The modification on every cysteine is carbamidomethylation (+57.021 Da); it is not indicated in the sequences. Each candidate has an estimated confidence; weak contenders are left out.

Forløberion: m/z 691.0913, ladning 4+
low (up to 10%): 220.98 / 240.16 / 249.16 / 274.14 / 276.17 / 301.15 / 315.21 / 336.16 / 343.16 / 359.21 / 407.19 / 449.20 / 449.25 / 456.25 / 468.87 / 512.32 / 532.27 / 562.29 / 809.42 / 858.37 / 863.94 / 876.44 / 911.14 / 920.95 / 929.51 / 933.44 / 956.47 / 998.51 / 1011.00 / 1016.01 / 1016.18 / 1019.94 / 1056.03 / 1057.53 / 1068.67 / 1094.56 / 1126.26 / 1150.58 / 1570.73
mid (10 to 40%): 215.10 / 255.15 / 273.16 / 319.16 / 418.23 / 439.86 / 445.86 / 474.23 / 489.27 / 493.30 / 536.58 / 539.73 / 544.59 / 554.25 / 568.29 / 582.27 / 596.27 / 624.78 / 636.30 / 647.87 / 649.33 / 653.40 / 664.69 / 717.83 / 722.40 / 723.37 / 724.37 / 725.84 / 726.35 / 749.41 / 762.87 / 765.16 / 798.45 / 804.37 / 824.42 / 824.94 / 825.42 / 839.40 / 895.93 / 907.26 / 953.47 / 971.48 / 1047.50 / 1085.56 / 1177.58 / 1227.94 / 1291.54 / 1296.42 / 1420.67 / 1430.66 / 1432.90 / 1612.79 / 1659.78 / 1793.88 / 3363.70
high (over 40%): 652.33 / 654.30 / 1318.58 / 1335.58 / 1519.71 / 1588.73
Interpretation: M(+15.99)THHHPTGYLGSLASALFTAYAVN(+0.98)GK (confidence 45%); alternatively MTHHHP(+15.99)TGYLGSLASALFTAYAVN(+0.98)GK (confidence 15%); alternatively MTH(+15.99)HHPTGYLGSLASALFTAYAVN(+0.98)GK (confidence 10%); alternatively MTHH(+15.99)HPTGYLGSLASALFTAYAVN(+0.98)GK (confidence 10%)
Same sequence; the site is what is uncertain.
Labelled peaks (top candidate):
- y3-H2O, 301.15
- y3, 319.16
- int(TAY), 336.16
- int(AVN(+0.98)G), 343.16
- int(TAYA), 407.19
- y4, 418.23
- b12 3+, 445.86
- b8-H2O 2+, 449.20
- y5, 489.27
- b9 2+, 539.73
- b10 2+, 596.27
- b11 2+, 624.78
- y6, 652.33
- y7, 723.37
- y8, 824.42
- b16 2+, 839.40
- b7, 858.37
- b17 2+, 895.93
- y9-H2O, 953.47
- y9, 971.48
- b19-H2O 2+, 1011.00
- b12, 1335.58
- b13-H2O, 1430.66
- b14, 1519.71
- b15-H2O, 1588.73
- b16-H2O, 1659.78

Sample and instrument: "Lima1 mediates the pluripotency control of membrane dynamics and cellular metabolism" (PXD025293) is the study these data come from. This one is from Mus musculus. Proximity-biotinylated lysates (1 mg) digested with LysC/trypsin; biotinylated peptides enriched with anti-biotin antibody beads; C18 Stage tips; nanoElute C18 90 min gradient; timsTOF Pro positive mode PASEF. Recorded for this sample: treatment: proximity-dependent biotinylation of Lima1 interactors; extract: anti-biotin antibody enrichment of biotinylated peptides. Digest: trypsin. Spectrometer: timsTOF Pro. Multiply charged fragments may be listed at their singly charged m/z, since the data were charge-deconvoluted.